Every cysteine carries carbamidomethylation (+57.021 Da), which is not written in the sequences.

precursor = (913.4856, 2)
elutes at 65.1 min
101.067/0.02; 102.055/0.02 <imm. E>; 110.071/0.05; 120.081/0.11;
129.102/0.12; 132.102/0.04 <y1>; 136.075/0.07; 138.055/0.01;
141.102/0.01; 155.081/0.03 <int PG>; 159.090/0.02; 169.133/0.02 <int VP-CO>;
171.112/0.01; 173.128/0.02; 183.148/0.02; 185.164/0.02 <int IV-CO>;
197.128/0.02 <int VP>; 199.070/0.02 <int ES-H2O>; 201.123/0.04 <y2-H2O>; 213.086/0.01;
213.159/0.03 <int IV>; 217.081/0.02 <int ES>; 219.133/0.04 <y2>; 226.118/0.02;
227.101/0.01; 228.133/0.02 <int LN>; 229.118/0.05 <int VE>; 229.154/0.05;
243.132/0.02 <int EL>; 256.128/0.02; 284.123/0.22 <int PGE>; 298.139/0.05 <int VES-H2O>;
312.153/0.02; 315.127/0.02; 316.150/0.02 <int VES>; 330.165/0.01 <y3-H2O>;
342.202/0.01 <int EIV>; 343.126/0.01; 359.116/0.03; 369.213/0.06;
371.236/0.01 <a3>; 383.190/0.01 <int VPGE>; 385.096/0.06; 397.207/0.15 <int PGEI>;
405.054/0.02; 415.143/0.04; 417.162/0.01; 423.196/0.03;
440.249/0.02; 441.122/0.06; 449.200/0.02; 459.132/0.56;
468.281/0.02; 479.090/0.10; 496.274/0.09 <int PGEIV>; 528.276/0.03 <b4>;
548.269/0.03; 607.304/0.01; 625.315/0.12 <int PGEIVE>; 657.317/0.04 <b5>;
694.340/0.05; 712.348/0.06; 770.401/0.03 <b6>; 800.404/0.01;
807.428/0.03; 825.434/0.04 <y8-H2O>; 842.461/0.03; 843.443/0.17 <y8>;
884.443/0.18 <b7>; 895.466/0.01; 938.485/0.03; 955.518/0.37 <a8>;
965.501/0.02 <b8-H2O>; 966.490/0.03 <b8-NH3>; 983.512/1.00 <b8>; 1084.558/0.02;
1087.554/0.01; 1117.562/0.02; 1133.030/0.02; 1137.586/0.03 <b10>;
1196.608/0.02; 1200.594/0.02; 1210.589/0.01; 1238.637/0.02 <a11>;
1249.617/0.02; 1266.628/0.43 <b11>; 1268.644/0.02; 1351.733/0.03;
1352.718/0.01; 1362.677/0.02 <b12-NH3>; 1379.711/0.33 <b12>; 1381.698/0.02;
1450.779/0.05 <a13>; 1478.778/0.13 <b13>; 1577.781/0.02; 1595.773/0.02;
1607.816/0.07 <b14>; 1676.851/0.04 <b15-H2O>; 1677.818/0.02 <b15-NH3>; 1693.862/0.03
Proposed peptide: RELEELNVPGEIVESL
Probability correct: 99%
Elemental formula: C79H132N20O29 | Calculated mass: 1824.9469 Da | Error: +5.3 ppm | Precursor neutral mass: 1824.957 Da | Stretches of unproven order: R1-E4, P9-G10

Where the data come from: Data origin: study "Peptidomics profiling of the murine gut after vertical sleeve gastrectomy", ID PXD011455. Organism(s): Mus musculus. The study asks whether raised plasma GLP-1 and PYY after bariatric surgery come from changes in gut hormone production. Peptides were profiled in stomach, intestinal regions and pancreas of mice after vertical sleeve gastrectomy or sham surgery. Experimental condition: extract: 80% acetonitrile supernatant, HLB solid phase extraction, reduced and alkylated peptides. No protease step here; the peptides were measured undigested. Instrument used: Q Exactive.